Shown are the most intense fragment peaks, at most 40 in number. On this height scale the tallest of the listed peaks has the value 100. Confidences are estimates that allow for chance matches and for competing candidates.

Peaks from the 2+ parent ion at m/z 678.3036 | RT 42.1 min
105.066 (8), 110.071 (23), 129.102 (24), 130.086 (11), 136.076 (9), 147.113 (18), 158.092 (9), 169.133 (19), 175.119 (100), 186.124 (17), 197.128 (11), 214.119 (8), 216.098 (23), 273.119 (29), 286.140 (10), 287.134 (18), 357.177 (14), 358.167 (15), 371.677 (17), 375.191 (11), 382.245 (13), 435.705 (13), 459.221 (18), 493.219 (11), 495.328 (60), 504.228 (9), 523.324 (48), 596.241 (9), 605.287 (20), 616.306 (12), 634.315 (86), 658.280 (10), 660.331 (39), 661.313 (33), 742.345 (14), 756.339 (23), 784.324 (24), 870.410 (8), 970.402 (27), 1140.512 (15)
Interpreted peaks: {"y1 +R": 175.119, "y5": 596.241, "y7 +ST": 784.324, "y8 +W": 970.402, "y10 +GL": 1140.512, "b2 +SQ": 216.098, "b3 +G": 273.119, "y1-NH3": 158.092, "b7-H2O": 742.345}
Candidate sequences:
  SQGLWSTSC(+57.02)SSR, probability 99%
Modified residues: carbamidomethylation on C9 | Molecular formula: C54H86N18O21S | Matched intensity: 28% | Residues the ladder does not order: S1-Q2, S6-T7, S8-S11

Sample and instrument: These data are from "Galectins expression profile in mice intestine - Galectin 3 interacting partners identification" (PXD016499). This one is from Mus musculus. Conditions of this sample: strain: C57BL/6; material: jejunum enterocytes. Digestion was done with trypsin. The fragments were produced by HCD.